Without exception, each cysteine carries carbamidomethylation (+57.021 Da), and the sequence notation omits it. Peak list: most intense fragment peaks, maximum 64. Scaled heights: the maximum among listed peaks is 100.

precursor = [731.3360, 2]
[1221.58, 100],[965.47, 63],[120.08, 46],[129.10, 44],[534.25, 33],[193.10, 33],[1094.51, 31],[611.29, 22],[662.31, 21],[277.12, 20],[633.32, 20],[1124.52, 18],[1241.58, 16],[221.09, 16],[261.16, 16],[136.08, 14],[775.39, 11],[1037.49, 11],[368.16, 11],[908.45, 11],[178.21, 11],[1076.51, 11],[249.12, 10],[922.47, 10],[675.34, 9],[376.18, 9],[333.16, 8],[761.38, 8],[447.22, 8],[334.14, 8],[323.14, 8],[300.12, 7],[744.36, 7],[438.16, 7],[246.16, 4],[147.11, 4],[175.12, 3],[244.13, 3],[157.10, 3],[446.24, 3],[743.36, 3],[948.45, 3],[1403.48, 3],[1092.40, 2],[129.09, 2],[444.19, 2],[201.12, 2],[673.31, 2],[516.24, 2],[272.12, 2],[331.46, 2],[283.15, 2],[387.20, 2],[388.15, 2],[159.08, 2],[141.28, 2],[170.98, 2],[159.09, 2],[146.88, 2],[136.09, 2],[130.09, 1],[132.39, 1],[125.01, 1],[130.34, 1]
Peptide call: GYFEGFQVSADNK
Confidence: very high
Molecular formula: C66H92N16O22 | Precursor error: +0.2 ppm | Bonds covered: 11 of 12 | From protein: Ankyrin-1-like isoform X1 (LOC113497879, A0A7E5VYS0) | Position in protein: 2500-2512 | Species: Trichoplusia ni
Annotation:
| m/z | ion |
|---|---|
| 147.11 | y1 +K |
| 261.16 | y2 +N |
| 376.18 | y3 +D |
| 447.22 | y4 +A |
| 534.25 | y5 +S |
| 633.32 | y6 +V |
| 761.38 | y7 +Q |
| 908.45 | y8 +F |
| 965.47 | y9 +G |
| 1094.51 | y10 +E |
| 1241.58 | y11 +F |
| 221.09 | b2 +GY |
| 368.16 | b3 +F |
| 129.10 | y1-H2O |
| 130.09 | y1-NH3 |
| 244.13 | y2-NH3 |
| 516.24 | y5-H2O |
| 743.36 | y7-H2O |
| 744.36 | y7-NH3 |
| 948.45 | y9-NH3 |
| 1076.51 | y10-H2O |
| 193.10 | a2 |
| 159.08 | SA internal |
| 249.12 | FE-CO internal |
| 277.12 | FE internal |
| 333.16 | GFQ internal |
| 334.14 | FEG internal |
| 388.15 | SADN internal |
| 120.08 | imm F |
| 136.08 | imm Y |

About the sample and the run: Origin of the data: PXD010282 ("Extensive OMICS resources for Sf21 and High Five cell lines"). Species in the dataset: Spodoptera frugiperda and Trichoplusia ni. Conditions of this sample: strain: High Five; material: cells; extract: tryptic peptides, high pH reversed-phase prefractionated; method: MaxQuant Andromeda peak list, HCD FTMS. The enzyme used for digestion was trypsin. Peaks come from MaxQuant's processed lists, in which most multiply charged fragments are given as 1+.